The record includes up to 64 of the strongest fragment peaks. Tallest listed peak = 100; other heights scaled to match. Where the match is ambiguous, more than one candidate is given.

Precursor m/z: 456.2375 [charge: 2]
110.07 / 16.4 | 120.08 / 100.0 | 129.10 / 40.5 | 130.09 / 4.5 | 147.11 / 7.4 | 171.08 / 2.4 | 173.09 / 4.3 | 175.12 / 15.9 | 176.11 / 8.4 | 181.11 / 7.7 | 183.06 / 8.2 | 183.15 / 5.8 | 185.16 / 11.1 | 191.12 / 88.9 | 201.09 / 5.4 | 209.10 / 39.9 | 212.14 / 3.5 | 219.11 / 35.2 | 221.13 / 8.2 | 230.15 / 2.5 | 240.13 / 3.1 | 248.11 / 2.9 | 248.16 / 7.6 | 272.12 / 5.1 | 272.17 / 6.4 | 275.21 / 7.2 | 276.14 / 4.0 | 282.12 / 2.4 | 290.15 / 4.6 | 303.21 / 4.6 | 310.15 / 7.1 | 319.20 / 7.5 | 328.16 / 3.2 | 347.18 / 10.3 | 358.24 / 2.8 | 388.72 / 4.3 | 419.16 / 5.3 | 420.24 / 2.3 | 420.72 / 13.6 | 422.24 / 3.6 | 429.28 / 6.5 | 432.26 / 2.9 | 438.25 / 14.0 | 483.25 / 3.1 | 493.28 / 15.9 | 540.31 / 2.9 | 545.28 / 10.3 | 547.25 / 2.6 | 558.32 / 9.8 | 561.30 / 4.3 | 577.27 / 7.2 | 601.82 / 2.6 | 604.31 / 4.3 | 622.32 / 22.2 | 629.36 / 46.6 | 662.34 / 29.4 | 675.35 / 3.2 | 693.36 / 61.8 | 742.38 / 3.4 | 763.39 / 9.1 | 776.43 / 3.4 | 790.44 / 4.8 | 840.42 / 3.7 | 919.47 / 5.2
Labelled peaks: y1+ +K 147.11; y2+ +K 275.21; y3+ +M[+15.9949] 422.24; y4+ +A 493.28; y5+ +E 622.32; y6+ +A 693.36; y6++ 347.18; y7+ +F 840.42; y7++ 420.72; b2+ +AF 219.11; b3+ +A 290.15; y1-H2O+ 129.10; y1-NH3+ 130.09; y3-CH4SO+ 358.24; y4-CH4SO+ 429.28; y5-CH4SO+ 558.32; y5-H2O+ 604.31; y6-CH4SO+ 629.36; y6-H2O+ 675.35; y7-CH4SO+ 776.43; y7-CH4SO++ 388.72; a2+ 191.12; internal AE-CO 173.09; internal AE 201.09; internal AEA 272.12; internal M[+15.9949]K 276.14; internal AEAM[+15.9949] 419.16; immonium F 120.08
Peptide matches:
1) AFAEAM[+15.9949]KK	0.99
Monoisotopic mass: 910.4582 Da | Protein's organism: Homo sapiens | Precursor neutral mass: 910.460 Da

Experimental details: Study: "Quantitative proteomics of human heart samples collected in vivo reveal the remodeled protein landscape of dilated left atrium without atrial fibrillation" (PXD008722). Sample: Homo sapiens. Experimental condition: material: right atrium biopsy; clinical group: mitral valve regurgitation; fraction: 6. Enzyme: trypsin. Fragmentation: HCD; instrument: Q Exactive.